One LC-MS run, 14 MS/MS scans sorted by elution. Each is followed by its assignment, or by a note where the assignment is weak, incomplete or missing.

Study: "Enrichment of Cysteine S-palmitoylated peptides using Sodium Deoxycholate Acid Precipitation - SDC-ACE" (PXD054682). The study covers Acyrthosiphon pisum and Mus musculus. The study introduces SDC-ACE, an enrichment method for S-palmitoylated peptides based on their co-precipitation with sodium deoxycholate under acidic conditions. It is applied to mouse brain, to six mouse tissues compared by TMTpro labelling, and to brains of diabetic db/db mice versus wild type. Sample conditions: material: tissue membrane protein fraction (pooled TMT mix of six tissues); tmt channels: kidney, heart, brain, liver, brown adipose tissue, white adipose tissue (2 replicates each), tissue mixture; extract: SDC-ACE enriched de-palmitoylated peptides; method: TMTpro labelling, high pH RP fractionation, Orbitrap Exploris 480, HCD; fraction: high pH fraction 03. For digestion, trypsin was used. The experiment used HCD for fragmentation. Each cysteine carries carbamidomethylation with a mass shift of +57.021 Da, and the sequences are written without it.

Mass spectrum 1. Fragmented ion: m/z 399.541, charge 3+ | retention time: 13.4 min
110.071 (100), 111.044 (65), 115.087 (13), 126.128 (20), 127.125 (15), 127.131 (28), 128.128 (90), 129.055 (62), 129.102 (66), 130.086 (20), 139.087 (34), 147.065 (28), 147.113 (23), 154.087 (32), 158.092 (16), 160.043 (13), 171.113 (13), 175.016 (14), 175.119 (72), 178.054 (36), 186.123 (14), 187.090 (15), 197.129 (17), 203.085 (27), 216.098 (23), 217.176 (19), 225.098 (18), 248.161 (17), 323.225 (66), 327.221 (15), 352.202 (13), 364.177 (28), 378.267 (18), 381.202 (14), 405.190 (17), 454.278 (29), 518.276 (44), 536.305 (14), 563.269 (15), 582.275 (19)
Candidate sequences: no peptide assigned

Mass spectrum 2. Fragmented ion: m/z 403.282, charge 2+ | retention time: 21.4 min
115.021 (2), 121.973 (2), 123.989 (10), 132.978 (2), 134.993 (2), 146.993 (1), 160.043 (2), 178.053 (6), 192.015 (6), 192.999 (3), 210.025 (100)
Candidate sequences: no confident match

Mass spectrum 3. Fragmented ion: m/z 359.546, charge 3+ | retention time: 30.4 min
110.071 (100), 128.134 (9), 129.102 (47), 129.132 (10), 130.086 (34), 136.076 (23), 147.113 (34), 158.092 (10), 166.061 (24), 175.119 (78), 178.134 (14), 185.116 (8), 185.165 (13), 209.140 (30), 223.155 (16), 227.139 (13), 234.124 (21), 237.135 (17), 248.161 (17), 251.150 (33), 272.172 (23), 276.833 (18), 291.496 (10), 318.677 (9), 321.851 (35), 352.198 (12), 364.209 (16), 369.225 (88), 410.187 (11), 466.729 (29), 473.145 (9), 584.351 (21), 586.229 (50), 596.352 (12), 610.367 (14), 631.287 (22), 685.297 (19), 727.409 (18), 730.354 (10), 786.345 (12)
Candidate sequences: no peptide assigned

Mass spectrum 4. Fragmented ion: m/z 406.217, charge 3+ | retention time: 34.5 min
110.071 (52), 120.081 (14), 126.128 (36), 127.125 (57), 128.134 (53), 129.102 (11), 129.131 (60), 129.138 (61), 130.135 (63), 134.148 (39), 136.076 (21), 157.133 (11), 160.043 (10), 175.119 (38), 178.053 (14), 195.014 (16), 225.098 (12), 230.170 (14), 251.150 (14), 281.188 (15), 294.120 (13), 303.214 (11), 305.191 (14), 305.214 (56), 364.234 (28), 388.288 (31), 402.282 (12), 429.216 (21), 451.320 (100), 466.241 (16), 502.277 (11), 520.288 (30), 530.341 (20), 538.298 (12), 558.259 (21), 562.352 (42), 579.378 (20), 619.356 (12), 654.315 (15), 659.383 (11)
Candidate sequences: {"NTENVEGAVRK": 0.55}
Assignments:
y1-H2O 129.102
y2 303.214
y3 402.282
y5 530.341
y6 659.383

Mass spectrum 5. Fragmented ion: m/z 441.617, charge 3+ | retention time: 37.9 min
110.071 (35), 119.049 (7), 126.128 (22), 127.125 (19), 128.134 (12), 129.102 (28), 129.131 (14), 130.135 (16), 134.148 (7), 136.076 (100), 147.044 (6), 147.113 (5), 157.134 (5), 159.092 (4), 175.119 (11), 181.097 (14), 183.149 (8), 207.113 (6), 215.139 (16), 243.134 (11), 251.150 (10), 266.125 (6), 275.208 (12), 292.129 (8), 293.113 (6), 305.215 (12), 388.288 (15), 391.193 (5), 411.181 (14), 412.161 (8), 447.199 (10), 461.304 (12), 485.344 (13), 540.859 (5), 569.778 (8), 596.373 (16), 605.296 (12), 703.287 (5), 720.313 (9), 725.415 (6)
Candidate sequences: unidentified

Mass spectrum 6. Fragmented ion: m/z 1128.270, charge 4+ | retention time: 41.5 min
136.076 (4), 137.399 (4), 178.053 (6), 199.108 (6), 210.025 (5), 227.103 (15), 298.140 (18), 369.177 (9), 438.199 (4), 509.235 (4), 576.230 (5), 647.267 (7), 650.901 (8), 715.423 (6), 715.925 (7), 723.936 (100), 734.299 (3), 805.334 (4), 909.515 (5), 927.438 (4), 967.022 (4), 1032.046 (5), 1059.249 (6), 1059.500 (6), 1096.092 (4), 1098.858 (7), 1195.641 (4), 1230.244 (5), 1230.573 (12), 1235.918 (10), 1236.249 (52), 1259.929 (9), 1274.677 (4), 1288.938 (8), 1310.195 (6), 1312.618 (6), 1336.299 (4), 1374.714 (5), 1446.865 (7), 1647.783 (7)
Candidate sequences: no confident match

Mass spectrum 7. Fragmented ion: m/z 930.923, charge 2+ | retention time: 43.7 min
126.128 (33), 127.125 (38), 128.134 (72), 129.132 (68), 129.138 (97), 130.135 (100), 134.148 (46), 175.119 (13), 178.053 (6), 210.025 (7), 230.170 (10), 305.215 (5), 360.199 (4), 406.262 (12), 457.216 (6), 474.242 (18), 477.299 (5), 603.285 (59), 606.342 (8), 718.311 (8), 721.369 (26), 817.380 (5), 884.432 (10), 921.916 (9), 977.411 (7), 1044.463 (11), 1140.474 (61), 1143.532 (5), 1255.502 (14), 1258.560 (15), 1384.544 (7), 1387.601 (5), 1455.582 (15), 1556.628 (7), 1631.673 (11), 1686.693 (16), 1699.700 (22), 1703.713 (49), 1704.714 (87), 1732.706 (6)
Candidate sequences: no confident match

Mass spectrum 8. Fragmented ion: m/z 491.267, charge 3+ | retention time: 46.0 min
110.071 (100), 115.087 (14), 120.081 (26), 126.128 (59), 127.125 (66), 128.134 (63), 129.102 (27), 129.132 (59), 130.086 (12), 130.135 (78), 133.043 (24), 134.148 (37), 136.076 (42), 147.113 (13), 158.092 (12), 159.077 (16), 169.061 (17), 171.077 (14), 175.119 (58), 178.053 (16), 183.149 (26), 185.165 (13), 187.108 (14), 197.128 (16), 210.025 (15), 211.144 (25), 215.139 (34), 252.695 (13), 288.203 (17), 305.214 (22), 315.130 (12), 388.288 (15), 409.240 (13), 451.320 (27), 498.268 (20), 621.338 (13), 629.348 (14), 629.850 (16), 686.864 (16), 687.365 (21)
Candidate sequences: {"VDQALETRDVIGR": 0.70}
Assignments:
y1-NH3 158.092
y1 175.119
a2 187.108
y11++ 629.348
y11++ isotope 629.850
y12++ 686.864
y12++ isotope 687.365

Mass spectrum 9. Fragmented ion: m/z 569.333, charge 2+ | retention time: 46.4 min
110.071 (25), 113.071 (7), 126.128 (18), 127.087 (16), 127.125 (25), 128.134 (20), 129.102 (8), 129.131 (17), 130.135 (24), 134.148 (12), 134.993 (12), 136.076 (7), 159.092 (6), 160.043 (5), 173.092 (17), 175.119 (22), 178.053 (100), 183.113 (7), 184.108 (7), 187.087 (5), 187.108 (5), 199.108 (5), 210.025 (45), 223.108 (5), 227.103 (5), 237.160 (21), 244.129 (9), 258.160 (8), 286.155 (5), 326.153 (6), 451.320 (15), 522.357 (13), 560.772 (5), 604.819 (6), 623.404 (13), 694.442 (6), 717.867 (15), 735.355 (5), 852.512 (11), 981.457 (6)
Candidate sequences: none found

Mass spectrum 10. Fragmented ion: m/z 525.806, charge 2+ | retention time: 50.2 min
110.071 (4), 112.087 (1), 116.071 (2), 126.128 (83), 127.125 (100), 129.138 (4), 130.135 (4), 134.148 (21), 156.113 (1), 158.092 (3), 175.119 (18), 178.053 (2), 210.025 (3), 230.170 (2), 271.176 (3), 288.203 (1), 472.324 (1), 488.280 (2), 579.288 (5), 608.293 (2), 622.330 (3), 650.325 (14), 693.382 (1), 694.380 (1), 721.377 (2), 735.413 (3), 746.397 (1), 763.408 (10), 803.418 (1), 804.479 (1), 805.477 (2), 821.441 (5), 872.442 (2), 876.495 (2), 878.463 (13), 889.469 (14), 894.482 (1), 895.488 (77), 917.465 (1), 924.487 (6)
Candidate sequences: not identified

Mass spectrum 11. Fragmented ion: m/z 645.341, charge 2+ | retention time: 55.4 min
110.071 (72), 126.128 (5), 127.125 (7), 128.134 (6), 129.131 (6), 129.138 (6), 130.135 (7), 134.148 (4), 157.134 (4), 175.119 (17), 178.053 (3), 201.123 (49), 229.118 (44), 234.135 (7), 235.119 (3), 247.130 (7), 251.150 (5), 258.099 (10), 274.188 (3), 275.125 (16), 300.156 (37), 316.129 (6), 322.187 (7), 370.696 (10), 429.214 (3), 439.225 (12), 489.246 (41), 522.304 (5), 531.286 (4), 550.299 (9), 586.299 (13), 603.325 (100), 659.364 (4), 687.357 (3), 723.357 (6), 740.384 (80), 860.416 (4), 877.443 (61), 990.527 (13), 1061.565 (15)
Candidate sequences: no reliable match

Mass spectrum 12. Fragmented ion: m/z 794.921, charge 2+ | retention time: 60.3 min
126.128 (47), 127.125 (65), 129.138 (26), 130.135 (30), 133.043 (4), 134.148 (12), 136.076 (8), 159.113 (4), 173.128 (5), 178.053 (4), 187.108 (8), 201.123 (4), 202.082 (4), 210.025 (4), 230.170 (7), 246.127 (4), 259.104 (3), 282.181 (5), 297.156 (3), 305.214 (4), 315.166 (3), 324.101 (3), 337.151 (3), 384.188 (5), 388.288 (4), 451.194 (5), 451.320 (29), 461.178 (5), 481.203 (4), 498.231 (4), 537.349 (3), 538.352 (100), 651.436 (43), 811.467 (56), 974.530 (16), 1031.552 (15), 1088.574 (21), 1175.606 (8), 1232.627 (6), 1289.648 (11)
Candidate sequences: no reliable match

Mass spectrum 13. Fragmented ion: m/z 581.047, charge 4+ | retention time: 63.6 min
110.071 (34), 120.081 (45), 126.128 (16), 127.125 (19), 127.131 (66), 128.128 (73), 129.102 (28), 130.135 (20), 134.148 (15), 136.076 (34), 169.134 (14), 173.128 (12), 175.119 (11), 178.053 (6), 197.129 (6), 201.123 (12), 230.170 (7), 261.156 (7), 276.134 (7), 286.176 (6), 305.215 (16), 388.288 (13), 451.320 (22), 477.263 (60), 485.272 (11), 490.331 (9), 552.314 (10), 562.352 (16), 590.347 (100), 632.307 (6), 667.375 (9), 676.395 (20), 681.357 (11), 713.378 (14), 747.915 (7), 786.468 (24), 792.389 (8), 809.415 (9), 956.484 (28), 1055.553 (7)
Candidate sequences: unassigned

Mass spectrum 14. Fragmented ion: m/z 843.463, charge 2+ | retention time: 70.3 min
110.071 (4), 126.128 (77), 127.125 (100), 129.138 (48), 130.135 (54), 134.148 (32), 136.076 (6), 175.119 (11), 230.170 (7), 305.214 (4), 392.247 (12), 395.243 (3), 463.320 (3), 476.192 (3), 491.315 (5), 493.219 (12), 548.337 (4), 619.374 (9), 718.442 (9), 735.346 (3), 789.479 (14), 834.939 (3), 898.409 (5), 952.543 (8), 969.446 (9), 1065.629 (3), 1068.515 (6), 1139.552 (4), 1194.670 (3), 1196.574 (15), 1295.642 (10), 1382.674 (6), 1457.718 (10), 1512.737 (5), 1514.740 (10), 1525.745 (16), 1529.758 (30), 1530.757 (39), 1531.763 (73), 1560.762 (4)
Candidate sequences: not identified